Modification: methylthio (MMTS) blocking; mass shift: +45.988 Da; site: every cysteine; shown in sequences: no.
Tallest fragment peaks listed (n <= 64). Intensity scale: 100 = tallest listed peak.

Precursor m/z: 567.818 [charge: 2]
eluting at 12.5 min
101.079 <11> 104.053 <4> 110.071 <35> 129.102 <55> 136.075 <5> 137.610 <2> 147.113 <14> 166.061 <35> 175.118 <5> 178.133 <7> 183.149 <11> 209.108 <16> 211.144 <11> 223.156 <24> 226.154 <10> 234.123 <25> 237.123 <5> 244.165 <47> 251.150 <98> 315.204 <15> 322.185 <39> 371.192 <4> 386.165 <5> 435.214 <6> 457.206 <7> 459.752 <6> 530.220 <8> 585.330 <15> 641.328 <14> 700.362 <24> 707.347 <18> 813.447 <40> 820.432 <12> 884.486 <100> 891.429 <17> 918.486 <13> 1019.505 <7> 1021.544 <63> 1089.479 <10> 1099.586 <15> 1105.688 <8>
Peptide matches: {"LHAIDAAQAPK": "99%"}
Calculated monoisotopic mass: 1133.6193 Da; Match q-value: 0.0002; Order not fixed by the main ion series: A6-Q8
Fragment assignments:
- 884.49: y9
- 251.15: b2
- 1021.54: y10
- 129.10: y1-18
- 244.17: y2
- 813.45: y8
- 322.19: b3
- 110.07: immonium H
- 223.16: a2
- 700.36: y7
- 315.20: y3
- 585.33: y6
- 147.11: y1
- 820.43: b8
- 226.15: y2-18
- 386.17: int DAAQ
- 371.19: int AIDA

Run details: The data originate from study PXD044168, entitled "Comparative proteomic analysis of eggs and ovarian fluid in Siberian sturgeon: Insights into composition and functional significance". The specimen is from Acipenser baerii. Protein digestion was performed with trypsin. The instrument used was Orbitrap Exploris 480.